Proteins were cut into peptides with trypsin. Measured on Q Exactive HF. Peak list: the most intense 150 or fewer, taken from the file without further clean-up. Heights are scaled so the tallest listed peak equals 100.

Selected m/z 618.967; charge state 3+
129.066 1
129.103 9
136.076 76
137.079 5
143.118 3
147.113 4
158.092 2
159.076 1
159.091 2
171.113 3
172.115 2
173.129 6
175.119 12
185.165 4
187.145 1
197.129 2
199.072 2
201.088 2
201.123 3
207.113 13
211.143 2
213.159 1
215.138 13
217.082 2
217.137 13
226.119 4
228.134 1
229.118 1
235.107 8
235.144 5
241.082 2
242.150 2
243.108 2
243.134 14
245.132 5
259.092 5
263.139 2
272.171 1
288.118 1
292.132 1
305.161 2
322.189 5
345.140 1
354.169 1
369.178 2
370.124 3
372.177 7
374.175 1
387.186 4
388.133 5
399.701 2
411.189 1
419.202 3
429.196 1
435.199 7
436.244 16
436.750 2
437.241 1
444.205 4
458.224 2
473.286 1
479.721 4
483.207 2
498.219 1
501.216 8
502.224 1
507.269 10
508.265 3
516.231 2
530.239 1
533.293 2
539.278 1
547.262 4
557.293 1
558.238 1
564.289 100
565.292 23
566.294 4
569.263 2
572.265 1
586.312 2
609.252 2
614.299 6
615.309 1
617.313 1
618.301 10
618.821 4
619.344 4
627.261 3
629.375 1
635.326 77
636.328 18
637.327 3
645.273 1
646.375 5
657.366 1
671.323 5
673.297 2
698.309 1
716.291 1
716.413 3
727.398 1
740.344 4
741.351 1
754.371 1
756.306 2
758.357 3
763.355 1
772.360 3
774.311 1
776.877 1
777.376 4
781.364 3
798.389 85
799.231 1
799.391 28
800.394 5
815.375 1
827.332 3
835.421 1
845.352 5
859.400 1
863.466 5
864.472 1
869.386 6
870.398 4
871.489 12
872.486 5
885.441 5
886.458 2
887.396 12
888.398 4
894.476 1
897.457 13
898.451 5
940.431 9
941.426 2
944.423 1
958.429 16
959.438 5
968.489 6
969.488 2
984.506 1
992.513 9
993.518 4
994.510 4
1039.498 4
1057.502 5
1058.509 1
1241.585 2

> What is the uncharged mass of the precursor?
Using (m/z − 1.00728) × 3, the mass is 1853.879 Da.

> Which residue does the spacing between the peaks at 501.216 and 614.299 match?
Delta = 113.083; match: leucine or isoleucine (L/I) (residue mass 113.084).

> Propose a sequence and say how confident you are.
IEEELGSEAVYAGANFR
Confidence: confident

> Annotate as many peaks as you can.
175.12  y1
322.19  y2
507.27  y4
564.29  y5
635.33  y6
798.39  y7
399.70  y7(2+)
897.46  y8
968.49  y9
1241.59  y12
243.13  b2
372.18  b3
501.22  b4
614.30  b5
671.32  b6
758.36  b7
887.40  b8
958.43  b9
1057.50  b10
158.09  y1-NH3
305.16  y2-NH3
419.20  y3-NH3
547.26  y5-NH3
781.36  y7-NH3
354.17  b3-H2O
483.21  b4-H2O
740.34  b7-H2O
869.39  b8-H2O
940.43  b9-H2O
1039.50  b10-H2O
215.14  a2
586.31  a5
859.40  a8
129.07  AG internal
143.12  LG-CO internal
171.11  LG internal
199.07  SE-H2O internal
201.09  EA internal
207.11  YA-CO internal
217.08  SE internal
235.11  YA internal
235.14  VY-CO internal
241.08  EE-H2O internal
243.11  GAN internal
259.09  EE internal
263.14  VY internal
288.12  SEA internal
345.14  GSEA internal
370.12  EEE-H2O internal
387.19  ELGS internal
388.13  EEE internal
429.20  EELG internal
136.08  Imm-Y
137.08  Imm-Y M+1
502.22  b4 M+1
565.29  y5 M+1
566.29  y5 M+2
636.33  y6 M+1
637.33  y6 M+2
741.35  b7-H2O M+1
799.39  y7 M+1
800.39  y7 M+2
888.40  b8 M+1
941.43  b9-H2O M+1
959.44  b9 M+1
969.49  y9 M+1
1058.51  b10 M+1
Likely interfering peptide: VIKGWDEGVPQLSLGEK (3+), giving y1 147.11, b2 213.16, y5 533.29, y6 646.38, y8 871.49, b8 885.44